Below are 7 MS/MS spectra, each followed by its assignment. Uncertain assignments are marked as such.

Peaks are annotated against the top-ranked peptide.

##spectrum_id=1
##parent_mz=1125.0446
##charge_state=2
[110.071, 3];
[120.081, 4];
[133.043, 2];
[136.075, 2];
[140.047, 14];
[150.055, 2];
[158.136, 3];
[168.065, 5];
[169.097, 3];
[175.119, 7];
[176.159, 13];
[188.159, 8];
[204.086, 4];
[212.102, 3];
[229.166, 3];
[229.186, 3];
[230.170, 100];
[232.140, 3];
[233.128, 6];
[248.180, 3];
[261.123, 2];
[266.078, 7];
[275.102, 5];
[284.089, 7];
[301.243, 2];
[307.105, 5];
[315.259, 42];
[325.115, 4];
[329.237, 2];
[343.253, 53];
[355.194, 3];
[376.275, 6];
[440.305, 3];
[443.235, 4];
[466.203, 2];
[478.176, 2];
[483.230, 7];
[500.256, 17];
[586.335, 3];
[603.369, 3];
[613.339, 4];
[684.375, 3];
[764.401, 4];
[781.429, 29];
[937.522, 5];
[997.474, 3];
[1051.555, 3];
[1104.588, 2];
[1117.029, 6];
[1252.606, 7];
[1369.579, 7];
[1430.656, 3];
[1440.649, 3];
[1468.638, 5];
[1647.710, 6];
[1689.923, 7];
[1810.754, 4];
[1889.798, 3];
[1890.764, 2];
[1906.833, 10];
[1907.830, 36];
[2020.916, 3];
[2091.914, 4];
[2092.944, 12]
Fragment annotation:
y1+ +R	175.12
y2+ +G	232.14
y4+ +PN	443.24
y5+ +G	500.26
y6+ +I	613.34
y7+ +A	684.38
y8+ +P	781.43
y10+ +GV	937.52
y11+ +N	1051.56
y17+	1906.83
b1+ +[+229.1629]-L	343.25
b2+ +P	440.31
b3+ +Y	603.37
b9+	1369.58
b10+ +V	1468.64
y5-NH3+	483.23
y8-NH3+	764.40
y12-NH3+	1252.61
y17-NH3+	1889.80
a1+	315.26
a10+	1440.65
PA internal	169.10
PN internal	212.10
PY-CO internal	233.13
PY internal	261.12
PYGC[+57.0215] internal	478.18
immonium C(cam)	133.04
immonium Y	136.08
cleaved tag	230.17
Peptide: [+229.1629]-LPYGC[+57.0215]C[+57.0215]W[+31.9898]NGVPAIGPNGR
Certainty: fairly high, 90%
Bond coverage: 13 of 17

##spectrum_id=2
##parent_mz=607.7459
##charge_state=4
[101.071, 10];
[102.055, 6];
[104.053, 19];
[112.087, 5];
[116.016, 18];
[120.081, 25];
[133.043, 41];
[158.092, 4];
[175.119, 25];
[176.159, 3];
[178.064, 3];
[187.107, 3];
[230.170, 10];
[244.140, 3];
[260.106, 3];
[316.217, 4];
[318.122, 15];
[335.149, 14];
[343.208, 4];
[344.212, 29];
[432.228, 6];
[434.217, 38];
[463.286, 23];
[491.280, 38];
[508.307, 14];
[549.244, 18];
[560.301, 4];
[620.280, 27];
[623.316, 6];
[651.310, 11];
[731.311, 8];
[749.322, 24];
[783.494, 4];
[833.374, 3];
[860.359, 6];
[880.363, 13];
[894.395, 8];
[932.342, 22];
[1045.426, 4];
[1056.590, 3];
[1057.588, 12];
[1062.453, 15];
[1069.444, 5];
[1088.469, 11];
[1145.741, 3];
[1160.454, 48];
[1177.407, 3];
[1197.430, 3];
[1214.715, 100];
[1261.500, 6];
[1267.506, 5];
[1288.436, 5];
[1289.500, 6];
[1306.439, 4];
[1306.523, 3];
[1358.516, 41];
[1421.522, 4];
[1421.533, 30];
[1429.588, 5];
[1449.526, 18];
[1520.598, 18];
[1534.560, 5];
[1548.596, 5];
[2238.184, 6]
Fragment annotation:
y1+ +R	175.12
y2+ +C[+57.0215]	335.15
y3+ +V	434.22
y4+ +D	549.24
y5+ +A	620.28
y6+ +E	749.32
y7+ +M	880.36
b2+ +[+229.1629]-GG	344.21
b3+ +F	491.28
b4+ +C[+57.0215]	651.31
b6+ +QD[+37.9469]	932.34
b7+ +I	1045.43
b8+ +D	1160.45
b9+ +E	1289.50
b10+ +C[+57.0215]	1449.53
b11+ +V	1548.60
y1-NH3+	158.09
y2-NH3+	318.12
y6-H2O+	731.31
a2+	316.22
a3+	463.29
a4+	623.32
a9+	1261.50
a10+	1421.53
a11+	1520.60
C[+57.0215]V internal	260.11
immonium Q	101.07
immonium E	102.06
immonium M	104.05
immonium R-NH3	112.09
immonium F	120.08
immonium C(cam)	133.04
cleaved tag	230.17
Peptide: [+229.1629]-GGFC[+57.0215]QDIDEC[+57.0215]VMEADVC[+57.0215]R + a calcium ion in place of two protons (+37.947 Da) (site open)
Certainty: fairly high, 90%

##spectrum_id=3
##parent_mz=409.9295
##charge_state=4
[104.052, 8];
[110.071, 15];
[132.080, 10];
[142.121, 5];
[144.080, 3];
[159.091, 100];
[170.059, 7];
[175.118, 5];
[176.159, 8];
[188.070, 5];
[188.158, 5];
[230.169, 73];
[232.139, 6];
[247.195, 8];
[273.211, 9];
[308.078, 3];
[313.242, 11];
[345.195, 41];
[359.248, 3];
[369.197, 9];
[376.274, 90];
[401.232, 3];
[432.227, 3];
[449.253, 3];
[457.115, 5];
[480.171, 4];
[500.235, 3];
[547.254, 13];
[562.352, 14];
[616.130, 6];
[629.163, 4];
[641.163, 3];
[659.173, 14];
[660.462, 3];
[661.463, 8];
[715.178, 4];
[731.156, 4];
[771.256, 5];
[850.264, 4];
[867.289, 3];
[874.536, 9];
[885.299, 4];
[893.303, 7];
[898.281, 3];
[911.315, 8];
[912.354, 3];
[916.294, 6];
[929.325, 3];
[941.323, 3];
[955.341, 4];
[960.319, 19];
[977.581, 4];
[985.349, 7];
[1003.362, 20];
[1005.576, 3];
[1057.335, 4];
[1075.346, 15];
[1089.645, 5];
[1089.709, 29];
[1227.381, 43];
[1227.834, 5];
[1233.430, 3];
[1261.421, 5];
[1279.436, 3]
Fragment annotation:
y1+ +K[+229.1629]	376.27
y2+ +W	562.35
b1+ +[+229.1629]-D	345.20
b2+ +S	432.23
b3+ +D	547.25
b7+	1075.35
b8+ +W	1261.42
y1-NH3+	359.25
b7-H2O+	1057.34
a8+	1233.43
immonium W	159.09
cleaved tag	230.17
Peptide: [+229.1629]-DSDC[+57.0215]TNDWK[+229.1629] with a calcium ion in place of two protons (+37.947 Da); the site is not settled
Certainty: fairly high, 90%

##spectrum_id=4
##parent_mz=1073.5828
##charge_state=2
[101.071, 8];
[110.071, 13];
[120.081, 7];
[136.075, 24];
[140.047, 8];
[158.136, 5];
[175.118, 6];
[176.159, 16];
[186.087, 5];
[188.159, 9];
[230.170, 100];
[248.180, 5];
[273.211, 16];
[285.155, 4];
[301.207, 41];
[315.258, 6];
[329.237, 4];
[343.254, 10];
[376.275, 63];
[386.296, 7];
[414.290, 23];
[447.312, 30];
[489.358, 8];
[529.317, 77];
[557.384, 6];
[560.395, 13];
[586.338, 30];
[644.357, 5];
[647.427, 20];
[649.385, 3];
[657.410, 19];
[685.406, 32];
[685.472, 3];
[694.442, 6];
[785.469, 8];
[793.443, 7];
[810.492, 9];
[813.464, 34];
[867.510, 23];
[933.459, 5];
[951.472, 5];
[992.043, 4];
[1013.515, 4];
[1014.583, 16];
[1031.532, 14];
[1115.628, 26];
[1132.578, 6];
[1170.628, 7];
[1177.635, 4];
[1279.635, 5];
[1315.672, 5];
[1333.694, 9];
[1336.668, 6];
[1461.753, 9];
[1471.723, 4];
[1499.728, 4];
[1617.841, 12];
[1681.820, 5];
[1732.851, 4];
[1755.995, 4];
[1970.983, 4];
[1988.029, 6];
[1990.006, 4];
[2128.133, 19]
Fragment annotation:
y1+ +K[+229.1629]	376.28
y2+ +A	447.31
y3+ +L	560.40
y4+ +S	647.43
y5+ +Y	810.49
y6+ +G	867.51
y7+ +F	1014.58
y8+ +T	1115.63
y9+ +W[+31.9898]	1333.69
y10+ +Q	1461.75
y12+ +GV	1617.84
b1+ +[+229.1629]-A	301.21
b2+ +I	414.29
b3+ +D	529.32
b4+ +G	586.34
b5+ +V	685.41
b6+ +Q	813.46
b7+ +W[+31.9898]	1031.53
b8+ +T	1132.58
b10+ +FG	1336.67
b11+ +Y	1499.73
b7-H2O+	1013.52
a1+	273.21
a2+	386.30
a5+	657.41
a6+	785.47
GVQ internal	285.16
immonium Q	101.07
immonium F	120.08
immonium Y	136.08
cleaved tag	230.17
Peptide: [+229.1629]-AIDGVQW[+31.9898]TFGYSLAK[+229.1629]
Certainty: fairly high, 90%
Bond coverage: 14 of 14

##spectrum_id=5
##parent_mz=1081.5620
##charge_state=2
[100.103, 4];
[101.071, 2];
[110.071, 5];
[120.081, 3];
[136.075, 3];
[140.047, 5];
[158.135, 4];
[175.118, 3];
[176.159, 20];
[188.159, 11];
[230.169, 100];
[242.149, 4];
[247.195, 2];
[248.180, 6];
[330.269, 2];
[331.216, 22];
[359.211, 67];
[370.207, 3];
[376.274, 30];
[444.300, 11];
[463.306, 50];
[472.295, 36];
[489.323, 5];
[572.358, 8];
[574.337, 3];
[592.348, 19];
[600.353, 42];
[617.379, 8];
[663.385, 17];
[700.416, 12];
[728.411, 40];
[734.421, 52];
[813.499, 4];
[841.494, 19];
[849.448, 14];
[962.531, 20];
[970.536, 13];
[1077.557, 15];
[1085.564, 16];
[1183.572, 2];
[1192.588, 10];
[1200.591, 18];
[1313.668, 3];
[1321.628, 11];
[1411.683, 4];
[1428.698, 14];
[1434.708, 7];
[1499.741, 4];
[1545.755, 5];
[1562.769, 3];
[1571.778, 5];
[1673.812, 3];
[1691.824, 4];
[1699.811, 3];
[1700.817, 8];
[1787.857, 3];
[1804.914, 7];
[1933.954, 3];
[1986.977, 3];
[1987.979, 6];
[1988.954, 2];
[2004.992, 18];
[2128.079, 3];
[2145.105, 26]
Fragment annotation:
y1+ +K[+229.1629]	376.27
y2+ +S	463.31
y3+ +E	592.35
y4+ +A	663.39
y5+ +A	734.42
y6+ +D	849.45
y7+ +L	962.53
y8+ +D	1077.56
y9+ +D	1192.59
y10+ +E	1321.63
y11+ +L	1434.71
y12+ +Q	1562.77
b1+ +[+229.1629]-Q[+0.9840]	359.21
b2+ +L	472.30
b3+ +Q	600.35
b4+ +Q	728.41
b5+ +L	841.49
b6+ +E	970.54
b7+ +D	1085.56
b8+ +D	1200.59
b9+ +L	1313.67
b10+ +D	1428.70
b11+ +A	1499.74
b13+ +AE	1699.81
y3-H2O+	574.34
y12-NH3+	1545.76
y13-NH3+	1673.81
b8-NH3+	1183.57
b10-NH3+	1411.68
a1+	331.22
a2+	444.30
a3+	572.36
a4+	700.42
a5+	813.50
LQ internal	242.15
LQQ internal	370.21
immonium Q	101.07
cleaved tag	230.17
Peptide: [+229.1629]-Q[+0.9840]LQQLEDDLDAAESK[+229.1629]
Certainty: high, 99%
Bond coverage: 14 of 14

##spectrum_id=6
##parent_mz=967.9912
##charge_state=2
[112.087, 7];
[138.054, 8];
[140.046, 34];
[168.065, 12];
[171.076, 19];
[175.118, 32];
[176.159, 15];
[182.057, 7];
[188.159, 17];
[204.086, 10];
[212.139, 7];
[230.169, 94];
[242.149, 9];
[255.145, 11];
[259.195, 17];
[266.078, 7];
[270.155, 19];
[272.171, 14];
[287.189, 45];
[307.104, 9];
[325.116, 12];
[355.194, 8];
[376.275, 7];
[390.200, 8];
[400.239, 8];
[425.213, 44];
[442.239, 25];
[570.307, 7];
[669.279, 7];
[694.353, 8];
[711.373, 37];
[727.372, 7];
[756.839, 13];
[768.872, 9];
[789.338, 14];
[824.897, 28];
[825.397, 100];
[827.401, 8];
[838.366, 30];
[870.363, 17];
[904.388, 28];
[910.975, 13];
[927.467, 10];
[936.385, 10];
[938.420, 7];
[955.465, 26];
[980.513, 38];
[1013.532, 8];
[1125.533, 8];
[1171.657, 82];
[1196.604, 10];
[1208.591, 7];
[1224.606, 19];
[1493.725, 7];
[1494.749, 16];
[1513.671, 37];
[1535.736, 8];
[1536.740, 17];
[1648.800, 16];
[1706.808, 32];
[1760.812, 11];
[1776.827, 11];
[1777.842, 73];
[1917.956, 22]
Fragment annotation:
y1+ +R	175.12
y2+ +P	272.17
y4+ +P[+15.9949]G	442.24
y7+ +P[+15.9949]GV	711.37
y10+ +P[+15.9949]GV	980.51
y16+	1535.74
y17+ +P[+15.9949]	1648.80
y17++	824.90
b1+ +[+229.1629]-G	287.19
b2+ +P[+15.9949]	400.24
b4+ +P[+15.9949]G	570.31
b7+ +P[+15.9949]SG	827.40
b8+ +Q	955.47
b10+ +P[+15.9949]G	1125.53
b11+ +V	1224.61
b14+ +P[+15.9949]GV	1493.73
y2-NH3+	255.15
y4-NH3+	425.21
y7-NH3+	694.35
a1+	259.20
a8+	927.47
a11+	1196.60
immonium R-NH3	112.09
cleaved tag	230.17
Peptide: [+229.1629]-GP[+15.9949]P[+15.9949]GP[+15.9949]SGQP[+15.9949]GVP[+15.9949]GVP[+15.9949]GPR
Certainty: medium, 75%

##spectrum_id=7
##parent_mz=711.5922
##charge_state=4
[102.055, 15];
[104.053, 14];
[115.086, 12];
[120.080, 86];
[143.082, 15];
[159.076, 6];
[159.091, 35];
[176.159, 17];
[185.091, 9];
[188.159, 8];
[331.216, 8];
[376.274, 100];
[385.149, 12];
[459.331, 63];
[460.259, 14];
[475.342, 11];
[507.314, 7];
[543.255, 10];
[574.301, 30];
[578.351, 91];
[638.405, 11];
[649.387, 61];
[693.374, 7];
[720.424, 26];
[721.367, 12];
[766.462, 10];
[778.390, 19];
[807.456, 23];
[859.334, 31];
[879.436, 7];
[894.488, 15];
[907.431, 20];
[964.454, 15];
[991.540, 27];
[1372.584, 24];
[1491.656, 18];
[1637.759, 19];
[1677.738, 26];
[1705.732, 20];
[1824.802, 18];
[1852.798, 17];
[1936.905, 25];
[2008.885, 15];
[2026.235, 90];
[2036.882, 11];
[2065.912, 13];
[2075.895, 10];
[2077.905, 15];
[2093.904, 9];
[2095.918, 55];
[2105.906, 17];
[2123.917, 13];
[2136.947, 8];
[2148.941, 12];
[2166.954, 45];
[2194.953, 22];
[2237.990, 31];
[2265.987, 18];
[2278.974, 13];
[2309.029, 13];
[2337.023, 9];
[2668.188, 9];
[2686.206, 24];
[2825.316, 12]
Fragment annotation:
y1+ +K[+229.1629]	376.27
y2+ +M	507.31
y3+ +A	578.35
y4+ +A	649.39
y5+ +A	720.42
y6+ +S	807.46
y7+ +S	894.49
y8+ +P	991.54
y15+	1936.91
b1+ +[+229.1629]-T	331.22
b2+ +E	460.26
b4+ +GG	574.30
b5+ +F	721.37
b6+ +G	778.39
b7+ +E	907.43
b8+ +G	964.45
b11+ +LE[+37.9559]Q	1372.58
b13+ +FW	1705.73
b14+ +F	1852.80
b16+ +PS	2036.88
b17+ +S	2123.92
b18+ +A	2194.95
b19+ +A	2265.99
b20+ +A	2337.02
b17-H2O+	2105.91
a5+	693.37
a7+	879.44
a13+	1677.74
a14+	1824.80
a16+	2008.89
a17+	2095.92
a18+	2166.95
a19+	2237.99
a20+	2309.03
AA-CO internal	115.09
AA internal	143.08
SA internal	159.08
PS internal	185.09
immonium E	102.06
immonium M	104.05
immonium F	120.08
immonium W	159.09
Peptide: [+229.1629]-TEGGFGEGLEQFWFPSSAAAMK[+229.1629], carrying a potassium ion in place of a proton (+37.956 Da) at an undetermined site
Certainty: fairly high, 90%

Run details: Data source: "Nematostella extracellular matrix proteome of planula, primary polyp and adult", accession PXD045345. Origin (species): Nematostella vectensis. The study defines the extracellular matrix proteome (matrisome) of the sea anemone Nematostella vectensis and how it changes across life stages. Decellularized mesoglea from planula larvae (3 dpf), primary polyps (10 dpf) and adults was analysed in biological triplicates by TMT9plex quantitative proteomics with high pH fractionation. Mesoglea decellularized with N-lauryl-sarcosinate and water washes; proteins solubilized in 1 M DTT at 90 °C, TCA precipitated, SP3 trypsin digestion, TMT10plex labelling pooled as TMT9plex, offline high pH RP fractionation, LC-MS/MS on Q Exactive. Proteins were subjected to digestion with trypsin. The experiment used Q Exactive as its mass spectrometer.